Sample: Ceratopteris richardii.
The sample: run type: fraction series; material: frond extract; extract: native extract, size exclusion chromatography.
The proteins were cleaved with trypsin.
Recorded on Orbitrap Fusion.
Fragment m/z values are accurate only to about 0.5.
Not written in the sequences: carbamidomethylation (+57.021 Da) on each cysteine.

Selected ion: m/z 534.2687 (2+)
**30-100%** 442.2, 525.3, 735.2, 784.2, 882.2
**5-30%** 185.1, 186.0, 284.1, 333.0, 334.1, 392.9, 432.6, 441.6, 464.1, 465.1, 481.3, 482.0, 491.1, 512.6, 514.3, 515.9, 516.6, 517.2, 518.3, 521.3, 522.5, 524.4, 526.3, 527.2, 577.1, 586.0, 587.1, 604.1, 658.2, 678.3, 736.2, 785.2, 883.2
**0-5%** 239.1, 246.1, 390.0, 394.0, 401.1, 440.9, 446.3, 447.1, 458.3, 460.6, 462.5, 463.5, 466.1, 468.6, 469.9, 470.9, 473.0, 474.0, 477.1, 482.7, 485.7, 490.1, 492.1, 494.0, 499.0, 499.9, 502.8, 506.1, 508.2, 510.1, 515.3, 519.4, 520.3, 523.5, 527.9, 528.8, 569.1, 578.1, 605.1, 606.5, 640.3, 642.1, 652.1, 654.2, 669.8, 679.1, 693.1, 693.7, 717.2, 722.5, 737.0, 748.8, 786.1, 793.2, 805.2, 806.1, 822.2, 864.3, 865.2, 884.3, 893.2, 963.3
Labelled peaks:
246.1	y2
392.9	y3
464.1	y4
577.1	y5
678.3	y6
735.2	y7
882.2	y8
441.6	y8++
186.0	b2
333.0	b3
390.0	b4
491.1	b5
604.1	b6
822.2	b8
893.2	b9
717.2	y7-H2O
864.3	y8-H2O
432.6	y8-H2O++
473.0	b5-H2O
658.2	b7-NH3
805.2	b8-NH3
525.3	parent-H2O++
394.0	y3 iso1
465.1	y4 iso1
492.1	b5 iso1
578.1	y5 iso1
605.1	b6 iso1
679.1	y6 iso1
736.2	y7 iso1
883.2	y8 iso1
Match: NAFGTLAM[+15.9949]AR (confidence 0.99)
Monoisotopic mass: 1066.5230 Da
Precursor error: -0.1 ppm
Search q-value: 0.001
Species: Ceratopteris richardii
Specificity: one end was not made by the enzyme
Residues whose order the peaks leave open: N1-A2